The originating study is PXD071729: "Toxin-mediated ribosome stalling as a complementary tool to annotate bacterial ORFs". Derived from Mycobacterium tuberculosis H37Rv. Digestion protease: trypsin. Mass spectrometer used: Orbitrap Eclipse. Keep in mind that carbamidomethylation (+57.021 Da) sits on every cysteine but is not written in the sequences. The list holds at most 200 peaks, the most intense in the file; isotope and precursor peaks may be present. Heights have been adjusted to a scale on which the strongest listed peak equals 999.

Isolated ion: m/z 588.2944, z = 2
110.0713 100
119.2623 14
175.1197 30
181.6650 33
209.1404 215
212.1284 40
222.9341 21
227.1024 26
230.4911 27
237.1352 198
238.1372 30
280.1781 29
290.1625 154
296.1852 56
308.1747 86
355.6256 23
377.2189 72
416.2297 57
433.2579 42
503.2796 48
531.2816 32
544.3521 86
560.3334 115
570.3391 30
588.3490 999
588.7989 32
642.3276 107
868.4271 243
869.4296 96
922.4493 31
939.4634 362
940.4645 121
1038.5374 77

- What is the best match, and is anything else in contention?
  1. HVAPEPEPSGR: firm, 99%

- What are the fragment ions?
  y9 (939.4634) | y8 (868.4271) | a2 (209.1404) | b2 (237.1352) | b3-H2O (290.1625) | y9 iso1 (940.4645) | y6 (642.3276) | imm. H (110.0713) | y8 iso1 (869.4296) | b3 (308.1747) | y10 (1038.5374) | y4 (416.2297) | y1 (175.1197) | b2 iso1 (238.1372) | a3 (280.1781)

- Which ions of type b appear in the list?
  b2 and b3.

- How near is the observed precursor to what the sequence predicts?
  A theoretical m/z of 588.2938 puts the error at +1.0 ppm.

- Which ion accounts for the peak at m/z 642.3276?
  Ion: y6. m/z: 642.3276. Corresponds to the last 6 residues (PEPSGR), charge 1+.